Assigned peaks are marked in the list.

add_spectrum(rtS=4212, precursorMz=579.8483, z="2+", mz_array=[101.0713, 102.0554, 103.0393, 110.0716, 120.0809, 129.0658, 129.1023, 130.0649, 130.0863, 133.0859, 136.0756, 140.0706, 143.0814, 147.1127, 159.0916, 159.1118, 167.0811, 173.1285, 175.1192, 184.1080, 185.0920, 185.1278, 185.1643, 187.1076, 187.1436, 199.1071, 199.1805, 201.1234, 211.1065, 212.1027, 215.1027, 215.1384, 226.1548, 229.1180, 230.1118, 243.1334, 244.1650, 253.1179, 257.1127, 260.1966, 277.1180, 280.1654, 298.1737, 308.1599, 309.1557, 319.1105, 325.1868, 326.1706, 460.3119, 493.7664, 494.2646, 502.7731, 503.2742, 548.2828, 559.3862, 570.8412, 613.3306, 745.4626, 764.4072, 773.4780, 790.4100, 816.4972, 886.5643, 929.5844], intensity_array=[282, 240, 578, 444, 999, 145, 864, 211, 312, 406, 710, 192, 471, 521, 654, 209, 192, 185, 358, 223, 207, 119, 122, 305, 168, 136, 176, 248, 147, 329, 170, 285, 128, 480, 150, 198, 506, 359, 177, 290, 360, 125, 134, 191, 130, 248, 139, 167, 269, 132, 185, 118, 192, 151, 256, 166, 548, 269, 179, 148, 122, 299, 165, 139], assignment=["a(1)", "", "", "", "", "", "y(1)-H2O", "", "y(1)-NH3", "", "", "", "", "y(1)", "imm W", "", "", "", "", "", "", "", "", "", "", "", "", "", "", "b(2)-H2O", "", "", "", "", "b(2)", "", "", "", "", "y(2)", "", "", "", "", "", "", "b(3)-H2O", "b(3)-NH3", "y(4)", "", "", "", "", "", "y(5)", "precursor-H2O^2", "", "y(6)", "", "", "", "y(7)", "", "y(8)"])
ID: QTIAWVTVLK, near certain
PTMs: none | Molecular formula: C55H91N13O14 | Share of listed intensity explained: 29% | Bonds covered: 7 of 9 | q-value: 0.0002 | Precursor neutral mass: 1157.682 Da | Residues the ladder does not order: Q1-T2, T7-V8

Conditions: Organism(s): Drosophila melanogaster. Enzyme used for proteolysis: trypsin. The fragmentation method was HCD, and the measurements were made on Q Exactive.